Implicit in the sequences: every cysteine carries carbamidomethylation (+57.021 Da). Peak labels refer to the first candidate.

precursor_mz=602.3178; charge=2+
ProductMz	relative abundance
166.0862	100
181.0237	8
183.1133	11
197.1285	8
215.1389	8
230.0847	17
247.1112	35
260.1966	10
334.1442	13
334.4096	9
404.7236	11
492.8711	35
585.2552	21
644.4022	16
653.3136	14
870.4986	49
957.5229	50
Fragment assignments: b2-CH4SO 183.1133 | b2 247.1112 | y2 260.1966 | b3 334.1442 | y6 644.4022 | y8 870.4986 | y9 957.5229
Proposed sequence: VM[Oxidation]SPEAEAILK
Match probability: 90%
Runners-up: nothing close
Monoisotopic mass: 1202.6217 Da | Precursor mass error: -0.5 ppm | Cleavages seen: 4 of 10 | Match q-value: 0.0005 | Neutral mass: 1202.621 Da

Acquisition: For digestion, trypsin was used. Instrument | Q Exactive.